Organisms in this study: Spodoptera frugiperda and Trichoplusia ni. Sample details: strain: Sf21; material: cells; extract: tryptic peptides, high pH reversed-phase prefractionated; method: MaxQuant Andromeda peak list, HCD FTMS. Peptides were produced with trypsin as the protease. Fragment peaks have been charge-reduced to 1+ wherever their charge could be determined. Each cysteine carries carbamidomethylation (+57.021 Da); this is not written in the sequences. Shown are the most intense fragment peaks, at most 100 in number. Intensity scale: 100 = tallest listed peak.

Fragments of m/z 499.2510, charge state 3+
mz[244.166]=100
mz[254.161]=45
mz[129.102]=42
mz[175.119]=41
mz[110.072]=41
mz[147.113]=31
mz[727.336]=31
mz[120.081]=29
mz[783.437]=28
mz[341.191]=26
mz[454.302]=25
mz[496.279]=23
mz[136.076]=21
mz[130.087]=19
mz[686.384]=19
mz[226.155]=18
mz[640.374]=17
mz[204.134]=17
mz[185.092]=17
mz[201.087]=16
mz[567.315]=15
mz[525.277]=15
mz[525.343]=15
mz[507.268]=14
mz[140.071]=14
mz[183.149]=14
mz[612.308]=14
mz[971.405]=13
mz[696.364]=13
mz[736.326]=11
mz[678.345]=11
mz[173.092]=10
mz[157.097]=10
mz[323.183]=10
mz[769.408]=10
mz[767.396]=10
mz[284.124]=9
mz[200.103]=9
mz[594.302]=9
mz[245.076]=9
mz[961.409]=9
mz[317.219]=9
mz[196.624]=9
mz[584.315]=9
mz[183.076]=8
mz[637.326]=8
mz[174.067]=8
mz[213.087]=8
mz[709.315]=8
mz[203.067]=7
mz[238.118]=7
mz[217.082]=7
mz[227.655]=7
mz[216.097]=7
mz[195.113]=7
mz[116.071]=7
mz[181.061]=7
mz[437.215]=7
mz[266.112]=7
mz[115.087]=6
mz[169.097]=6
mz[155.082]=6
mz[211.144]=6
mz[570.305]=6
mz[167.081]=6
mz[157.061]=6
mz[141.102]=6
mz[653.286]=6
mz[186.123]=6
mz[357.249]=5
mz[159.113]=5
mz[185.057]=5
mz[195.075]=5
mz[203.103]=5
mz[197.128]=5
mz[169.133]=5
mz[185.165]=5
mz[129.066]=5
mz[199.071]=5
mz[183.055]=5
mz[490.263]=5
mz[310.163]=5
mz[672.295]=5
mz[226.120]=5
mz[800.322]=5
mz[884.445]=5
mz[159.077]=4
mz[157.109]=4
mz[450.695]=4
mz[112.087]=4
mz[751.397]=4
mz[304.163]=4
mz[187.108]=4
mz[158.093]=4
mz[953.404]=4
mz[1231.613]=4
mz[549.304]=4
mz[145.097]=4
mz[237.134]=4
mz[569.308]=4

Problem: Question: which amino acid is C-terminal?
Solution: It is lysine (K).

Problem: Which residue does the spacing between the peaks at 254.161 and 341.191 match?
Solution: Delta = 87.030; match: serine (S) (residue mass 87.032).

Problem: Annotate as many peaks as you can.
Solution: 112.087 imm(R-NH3) | 129.102 y1-H2O | 130.087 y1-NH3 | 147.113 y1 | 226.155 y2-H2O | 227.655 y4²⁺ | 237.134 b2-NH3 | 244.166 y2 | 254.161 b2 | 284.124 int. DAP | 323.183 b3-H2O | 341.191 b3 | 357.249 y3 | 454.302 y4 | 507.268 b5-H2O | 525.277 b5 | 525.343 y5 | 584.315 a6 | 594.302 b6-H2O | 612.308 b6 | 727.336 b7 | 751.397 y7-H2O | 769.408 y7 | 953.404 b9-H2O | 971.405 b9

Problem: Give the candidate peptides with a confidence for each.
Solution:
  RPSPSSDEDAPLPK | 0.99

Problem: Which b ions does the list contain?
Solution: b2, b3, b5, b6, b7 and b9.

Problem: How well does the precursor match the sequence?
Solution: The error is -0.2 ppm, given a calculated m/z of 499.2511.

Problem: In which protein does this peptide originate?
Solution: Bromodomain adjacent to zinc finger domain protein 1A (SFRICE_001954, A0A2H1VPS5, Spodoptera frugiperda), residues 1451 to 1464 (not unique: other genes encoding it, 1).

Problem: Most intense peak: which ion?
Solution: At m/z 244.166: y2, corresponding to the last 2 residues (PK), charge 1+.